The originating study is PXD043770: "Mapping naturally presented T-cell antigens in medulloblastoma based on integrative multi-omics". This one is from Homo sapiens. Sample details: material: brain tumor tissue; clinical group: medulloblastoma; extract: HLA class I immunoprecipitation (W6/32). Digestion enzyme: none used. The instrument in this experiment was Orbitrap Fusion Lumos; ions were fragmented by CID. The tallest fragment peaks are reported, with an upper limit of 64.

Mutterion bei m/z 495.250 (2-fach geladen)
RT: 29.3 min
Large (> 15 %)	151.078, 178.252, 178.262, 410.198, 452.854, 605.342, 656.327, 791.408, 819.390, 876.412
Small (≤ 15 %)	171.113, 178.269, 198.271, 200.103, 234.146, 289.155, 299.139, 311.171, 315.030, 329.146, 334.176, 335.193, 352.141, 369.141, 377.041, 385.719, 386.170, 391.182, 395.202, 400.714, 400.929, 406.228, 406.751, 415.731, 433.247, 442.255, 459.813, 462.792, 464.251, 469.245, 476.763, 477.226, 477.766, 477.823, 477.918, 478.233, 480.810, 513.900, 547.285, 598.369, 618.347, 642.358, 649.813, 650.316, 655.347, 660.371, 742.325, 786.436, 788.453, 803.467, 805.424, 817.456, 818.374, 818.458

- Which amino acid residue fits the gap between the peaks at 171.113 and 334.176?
  The gap is 163.063, which matches tyrosine (Y), residue mass 163.063.

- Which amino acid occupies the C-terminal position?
  Lysine, i.e. K.

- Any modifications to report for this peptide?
  No, none to report.

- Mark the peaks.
  - y2, 234.15
- y3, 335.19
- y4, 406.23
- y6, 656.33
- y7, 819.39
- y7²⁺, 410.20
- y8, 876.41
- b2, 171.11
- b3, 334.18

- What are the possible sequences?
  IGYYSATSK
Estimated confidence: very strong

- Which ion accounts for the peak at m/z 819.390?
  m/z 819.390 is due to y7, that is, the last 7 residues (YYSATSK), charge 1+.